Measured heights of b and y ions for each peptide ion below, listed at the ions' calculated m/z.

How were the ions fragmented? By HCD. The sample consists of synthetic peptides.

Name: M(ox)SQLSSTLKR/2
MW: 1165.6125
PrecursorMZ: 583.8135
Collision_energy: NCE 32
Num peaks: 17
175.119 213 y1
235.075 226 b2
303.214 69 y2
346.208 18 y6^2
363.133 410 b3
402.751 34 y7^2
416.298 51 y3
466.780 71 y8^2
476.217 87 b4
510.296 78 y9^2
517.346 88 y4
563.249 24 b5
604.378 281 y5
691.410 999 y6
804.494 647 y7
932.552 308 y8
1019.584 177 y9

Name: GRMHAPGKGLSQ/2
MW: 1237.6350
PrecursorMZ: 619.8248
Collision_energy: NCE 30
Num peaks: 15
147.076 895 y1
234.108 318 y2
404.214 101 y4
418.221 124 b8^2
446.732 248 b9^2
482.229 198 b4
503.274 519 b10^2
546.790 999 b11^2
553.266 943 b5
686.383 515 y7
757.420 129 y8
835.436 245 b8
892.457 127 b9
1005.541 153 b10
1092.573 182 b11

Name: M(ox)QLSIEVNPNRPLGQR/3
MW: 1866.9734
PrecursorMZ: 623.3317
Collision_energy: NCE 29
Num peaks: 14
175.119 60 y1
276.101 259 b2
389.185 157 b3
469.270 41 y8^2
476.217 15 b4
526.291 63 y9^2
570.336 29 y5
575.826 153 y10^2
640.347 323 y11^2
696.889 263 y12^2
740.405 999 y13^2
796.947 716 y14^2
817.412 13 b7
860.976 81 y15^2

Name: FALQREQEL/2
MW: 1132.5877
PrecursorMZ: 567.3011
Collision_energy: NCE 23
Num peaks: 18
132.102 118 y1
219.113 789 b2
261.145 162 y2
332.197 167 b3
389.203 39 y3
437.233 146 b7^2
458.248 495 y7^2
460.255 73 b4
493.767 83 y8^2
501.754 999 b8^2
616.357 99 b5
674.347 290 y5
745.399 170 b6
802.405 623 y6
873.458 574 b7
915.489 968 y7
986.527 240 y8
1002.500 235 b8

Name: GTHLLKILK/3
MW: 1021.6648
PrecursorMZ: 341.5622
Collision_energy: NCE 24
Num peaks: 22
147.113 347 y1
159.076 126 b2
187.144 115 y3^2
251.192 70 y4^2
260.197 351 y2
261.655 8 b5^2
296.135 266 b3
307.734 80 y5^2
325.703 63 b6^2
364.276 162 y6^2
373.281 365 y3
382.245 175 b7^2
409.219 410 b4
432.805 999 y7^2
438.787 115 b8^2
483.329 104 y8^2
501.376 144 y4
522.303 253 b5
614.460 79 y5
650.398 63 b6
727.544 53 y6
763.482 57 b7

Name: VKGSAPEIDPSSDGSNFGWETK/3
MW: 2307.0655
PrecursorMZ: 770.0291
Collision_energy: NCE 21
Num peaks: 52
147.113 54 y1
228.171 44 b2
248.160 142 y2
335.182 8 b7^2
377.203 137 y3
391.724 23 b8^2
441.211 16 y7^2
443.261 154 b5
449.237 160 b9^2
484.727 26 y8^2
497.764 45 b10^2
513.238 23 y9^2
540.314 12 b6
541.280 71 b11^2
563.282 64 y4
570.751 42 y10^2
584.796 55 b12^2
614.267 95 y11^2
620.304 228 y5
642.309 205 b13^2
657.784 10 y12^2
669.357 124 b7
670.820 94 b14^2
706.310 999 y13^2
714.336 100 b15^2
763.823 278 y14^2
767.372 151 y6
771.358 110 b16^2
782.441 229 b8
820.365 30 y15^2
844.892 127 b17^2
873.402 49 b18^2
881.415 158 y7
884.887 12 y16^2
897.468 666 b9
933.413 176 y17^2
966.442 70 b19^2
968.447 98 y8
968.932 12 y18^2
1025.469 200 y9
1030.963 75 b20^2
1040.958 30 y20^2
1081.552 90 b11
1140.496 141 y10
1168.584 26 b12
1227.528 138 y11
1283.611 27 b13
1314.560 55 y12
1340.633 10 b14
1411.612 99 y13
1427.665 13 b15
1526.639 23 y14

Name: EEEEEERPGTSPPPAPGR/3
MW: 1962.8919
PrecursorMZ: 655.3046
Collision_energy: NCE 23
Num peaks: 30
175.119 13 y1
249.145 5 y5^2
259.092 141 b2
297.672 77 y6^2
329.193 19 y3
346.198 999 y7^2
388.135 43 b3
389.714 89 y8^2
400.230 4 y4
466.186 7 b7^2
497.283 167 y5
517.178 19 b4
517.275 120 y11^2
593.747 15 b10^2
594.336 347 y6
595.325 198 y12^2
659.847 201 y13^2
685.789 23 b12^2
691.389 223 y7
724.368 244 y14^2
734.315 18 b13^2
775.263 5 b6
778.421 38 y8
788.889 189 y15^2
853.411 292 y16^2
917.932 6 y17^2
931.364 29 b7
1033.542 14 y11
1186.486 13 b10
1273.518 96 b11

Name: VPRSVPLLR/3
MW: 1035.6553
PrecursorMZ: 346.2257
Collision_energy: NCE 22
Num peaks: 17
175.119 25 y1
197.128 7 b2
220.634 31 b4^2
249.674 500 y4^2
270.169 46 b5^2
288.203 118 y2
318.695 46 b6^2
353.230 4 b3
375.237 5 b7^2
401.287 156 y3
420.774 25 y7^2
440.262 126 b4
469.301 999 y8^2
498.340 469 y4
539.330 313 b5
684.440 6 y6
749.467 4 b7

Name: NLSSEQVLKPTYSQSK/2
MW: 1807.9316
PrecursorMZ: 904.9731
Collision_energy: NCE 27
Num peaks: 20
147.113 70 y1
228.134 220 b2
234.145 155 y2
449.235 169 y4
531.241 155 b5
612.299 90 y5
639.856 77 y11^2
659.299 67 b6
747.894 89 y13^2
758.368 134 b7
791.410 320 y14^2
810.399 999 y7
871.452 146 b8
938.494 363 y8
999.547 107 b9
1051.578 407 y9
1150.647 230 y10
1278.705 124 y11
1407.748 104 y12
1581.812 72 y14

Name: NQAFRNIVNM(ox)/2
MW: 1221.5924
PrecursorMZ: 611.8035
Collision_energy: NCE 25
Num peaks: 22
166.053 450 y1
243.109 350 b2
280.096 999 y2
314.146 142 b3
366.183 17 b6^2
379.165 211 y3
422.725 90 b7^2
455.234 10 y7^2
461.214 19 b4
472.259 34 b8^2
492.249 23 y4
529.281 51 b9^2
554.782 18 y9^2
606.292 19 y5
617.315 46 b5
731.358 53 b6
762.393 73 y6
844.442 295 b7
909.461 218 y7
943.511 955 b8
980.498 400 y8
1057.554 267 b9